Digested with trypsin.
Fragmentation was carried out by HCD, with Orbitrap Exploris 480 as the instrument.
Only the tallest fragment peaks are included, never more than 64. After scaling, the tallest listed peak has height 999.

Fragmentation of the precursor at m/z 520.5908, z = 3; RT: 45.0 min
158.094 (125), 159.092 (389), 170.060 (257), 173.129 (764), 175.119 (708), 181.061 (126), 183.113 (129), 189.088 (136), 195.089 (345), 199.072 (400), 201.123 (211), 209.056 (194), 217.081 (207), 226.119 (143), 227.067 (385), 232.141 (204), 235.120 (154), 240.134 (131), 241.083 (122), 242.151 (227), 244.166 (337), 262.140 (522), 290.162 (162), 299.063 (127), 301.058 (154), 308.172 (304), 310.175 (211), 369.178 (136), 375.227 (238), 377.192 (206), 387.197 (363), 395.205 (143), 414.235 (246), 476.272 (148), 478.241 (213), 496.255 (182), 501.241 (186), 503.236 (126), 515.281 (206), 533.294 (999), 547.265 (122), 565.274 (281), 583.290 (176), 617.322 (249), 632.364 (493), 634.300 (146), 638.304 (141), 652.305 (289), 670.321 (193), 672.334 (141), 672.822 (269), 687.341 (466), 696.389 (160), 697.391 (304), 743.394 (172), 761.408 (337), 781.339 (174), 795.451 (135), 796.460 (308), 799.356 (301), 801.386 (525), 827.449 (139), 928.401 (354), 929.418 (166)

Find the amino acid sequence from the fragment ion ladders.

Charge 3+ and m/z 520.5908 put the neutral mass of the precursor at 1558.751 Da.

y ions in order from the C-terminus, measured from water plus a proton (19.018):
y2 262.140: +243.122 = possibly D + K, or R + S
y3 375.227: +113.087 = L/I
y4 476.272: +101.045 = T
y5 533.294: +57.022 = G
y6 632.364: +99.070 = V
y7 761.408: +129.044 = E
Difference between MH+ and the last y ion: 798.35 = unidentified residues

b series, N-terminal residue first, counted from a proton (1.007):
b2 195.089: +194.082 = possibly G + H
b3 308.172: +113.083 = L/I
b4 395.205: +87.033 = S
b5 496.255: +101.050 = T
b6 583.290: +87.035 = S
b7 670.321: +87.031 = S
b8 799.356: +129.035 = E
b9 928.401: +129.045 = E

These singly charged ions give only part of the sequence: [194.082]LSTSSEEVGTL[243.122]. Each L may be isoleucine.

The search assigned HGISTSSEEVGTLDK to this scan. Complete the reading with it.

HG weighs 194.080, for the gap of 194.082.
DK weighs 243.122, for the gap of 243.122.
Peptide mass: 1558.747 Da (calculated).

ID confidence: near certain, 99%
Interpreted peaks: 195.089 -> b2 | 262.140 -> y2 | 290.162 -> b3-H2O | 308.172 -> b3 | 375.227 -> y3 | 377.192 -> b4-H2O | 395.205 -> b4 | 476.272 -> y4 | 478.241 -> b5-H2O | 496.255 -> b5 | 515.281 -> y5-H2O | 533.294 -> y5 | 565.274 -> b6-H2O | 583.290 -> b6 | 632.364 -> y6 | 652.305 -> b7-H2O | 670.321 -> b7 | 743.394 -> y7-H2O | 761.408 -> y7 | 781.339 -> b8-H2O | 799.356 -> b8 | 928.401 -> b9